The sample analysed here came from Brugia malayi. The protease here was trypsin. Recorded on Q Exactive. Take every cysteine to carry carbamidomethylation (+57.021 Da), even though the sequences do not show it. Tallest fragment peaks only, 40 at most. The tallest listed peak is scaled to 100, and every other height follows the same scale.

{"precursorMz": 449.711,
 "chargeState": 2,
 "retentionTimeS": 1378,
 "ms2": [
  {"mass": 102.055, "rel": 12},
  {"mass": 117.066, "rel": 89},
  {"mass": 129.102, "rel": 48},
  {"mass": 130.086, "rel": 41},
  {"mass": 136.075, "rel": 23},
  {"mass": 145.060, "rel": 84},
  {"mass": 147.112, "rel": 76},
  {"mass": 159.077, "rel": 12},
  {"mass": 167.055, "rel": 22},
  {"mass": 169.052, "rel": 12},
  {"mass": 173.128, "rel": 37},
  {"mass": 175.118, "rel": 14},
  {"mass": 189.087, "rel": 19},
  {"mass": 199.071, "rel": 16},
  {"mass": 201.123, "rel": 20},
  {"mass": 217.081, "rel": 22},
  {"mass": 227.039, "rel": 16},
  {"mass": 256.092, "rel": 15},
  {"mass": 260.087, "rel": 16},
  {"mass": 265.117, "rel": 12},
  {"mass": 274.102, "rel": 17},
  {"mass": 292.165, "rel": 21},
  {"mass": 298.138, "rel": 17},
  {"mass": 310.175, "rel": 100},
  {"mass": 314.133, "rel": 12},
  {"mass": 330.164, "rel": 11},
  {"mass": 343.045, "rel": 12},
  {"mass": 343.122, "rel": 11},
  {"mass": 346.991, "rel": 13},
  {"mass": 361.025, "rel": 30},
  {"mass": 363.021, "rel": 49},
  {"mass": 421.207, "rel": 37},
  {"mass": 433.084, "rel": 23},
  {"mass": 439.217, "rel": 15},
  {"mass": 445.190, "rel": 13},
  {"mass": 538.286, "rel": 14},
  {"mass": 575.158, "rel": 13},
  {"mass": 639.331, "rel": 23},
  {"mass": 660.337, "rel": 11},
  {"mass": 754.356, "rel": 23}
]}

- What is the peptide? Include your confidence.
  - SGDTVEYK (0.99)

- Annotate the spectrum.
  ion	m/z
immonium E	102.055
a2	117.066
y1-H2O	129.102
y1-NH3	130.086
immonium Y	136.075
b2	145.060
y1	147.112
int TV-CO	173.128
int DT-CO	189.087
int DT-H2O	199.071
int TV	201.123
int DT	217.081
int GDT-H2O	256.092
b3	260.087
int GDT	274.102
y2-H2O	292.165
y2	310.175
int TVE	330.164
b4-H2O	343.122
y3-H2O	421.207
y3	439.217
int DTVE	445.190
y4	538.286
y5	639.331
y6	754.356

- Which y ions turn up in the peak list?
  y1, y2, y3, y4, y5 and y6.